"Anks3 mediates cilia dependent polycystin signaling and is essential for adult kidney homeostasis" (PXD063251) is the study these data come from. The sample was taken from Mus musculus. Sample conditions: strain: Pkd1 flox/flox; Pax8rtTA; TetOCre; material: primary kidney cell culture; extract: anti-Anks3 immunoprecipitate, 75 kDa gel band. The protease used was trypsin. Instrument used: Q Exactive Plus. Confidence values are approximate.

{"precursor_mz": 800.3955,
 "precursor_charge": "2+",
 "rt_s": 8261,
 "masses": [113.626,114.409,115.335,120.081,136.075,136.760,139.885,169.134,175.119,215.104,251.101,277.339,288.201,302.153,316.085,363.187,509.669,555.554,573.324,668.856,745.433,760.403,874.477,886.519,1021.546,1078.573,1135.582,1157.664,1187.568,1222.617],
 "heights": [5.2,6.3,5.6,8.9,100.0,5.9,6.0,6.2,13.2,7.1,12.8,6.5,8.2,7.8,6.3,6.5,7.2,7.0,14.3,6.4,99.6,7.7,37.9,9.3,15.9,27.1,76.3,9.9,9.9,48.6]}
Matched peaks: 175.119 y1 +R | 288.201 y2 +L | 745.433 y6 | 874.477 y7 +E | 1021.546 y8 +F | 1078.573 y9 +G | 1135.582 y10 +G | 1222.617 y11 +S | 215.104 b2 +VD | 251.101 internal YS | 120.081 immonium F | 136.075 immonium Y
Best candidate: VDYSGGFEPFNVLR
Match probability: 99%
PTMs: none
Chemical formula: C74H106N18O22
Theoretical neutral mass: 1598.7729 Da
Backbone bonds with an ion: 9 of 13
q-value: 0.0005
Protein match: Double-strand break repair protein MRE11 (Mre11, Q61216)
Position in protein: 367-380
Protein's organism: Mus musculus